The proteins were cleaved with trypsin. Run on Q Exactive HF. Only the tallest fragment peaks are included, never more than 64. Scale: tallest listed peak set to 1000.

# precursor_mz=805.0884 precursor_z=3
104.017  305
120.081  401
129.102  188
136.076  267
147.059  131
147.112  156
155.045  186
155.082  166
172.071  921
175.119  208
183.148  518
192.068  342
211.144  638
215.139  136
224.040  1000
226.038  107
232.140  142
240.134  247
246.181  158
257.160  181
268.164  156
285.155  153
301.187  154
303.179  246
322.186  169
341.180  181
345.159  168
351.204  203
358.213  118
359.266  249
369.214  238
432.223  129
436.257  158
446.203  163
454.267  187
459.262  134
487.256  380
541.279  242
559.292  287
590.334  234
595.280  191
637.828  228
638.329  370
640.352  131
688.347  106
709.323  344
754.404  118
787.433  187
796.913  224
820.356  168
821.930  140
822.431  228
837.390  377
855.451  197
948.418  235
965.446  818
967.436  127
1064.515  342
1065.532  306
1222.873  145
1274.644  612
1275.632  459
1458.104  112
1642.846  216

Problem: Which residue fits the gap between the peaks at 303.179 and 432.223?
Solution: The spacing comes out at 129.044. That corresponds to glutamate (E), residue mass 129.043.

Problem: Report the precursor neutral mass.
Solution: 2412.243 Da. Working: subtract the proton mass 1.00728 from the m/z, then multiply by 3.

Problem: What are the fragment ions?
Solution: 172.071 [b2] | 965.446 [y8] | 1274.644 [y11] | 120.081 [immonium F] | 487.256 [int PIFE] | 837.390 [y7] | 709.323 [y6] | 1064.515 [y9] | 136.076 [immonium Y] | 303.179 [y3] | 369.214 [int PGLT] | 948.418 [y8-NH3] | 822.431 [y15++ iso1] | 637.828 [y11++] | 1642.846 [y15] | 175.119 [y1] | 595.280 [y5] | 155.045 [b2-NH3] | 257.160 [a3] | 820.356 [y7-NH3] | 268.164 [int PGL] | 285.155 [b3] | 232.140 [y2] | 821.930 [y15++] | 432.223 [y4] | 358.213 [int PIF] | 688.347 [y12++]

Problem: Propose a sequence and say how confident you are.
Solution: GNIPIFEPGLTPLVQQNYEAGR, secure

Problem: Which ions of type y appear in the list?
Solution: y1, y2, y3, y4, y5, y6, y7, y8, y9, y11, y12 and y15.

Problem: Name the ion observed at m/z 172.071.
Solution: Identity of m/z 172.071: b2 - the first 2 residues (GN), charge 1+.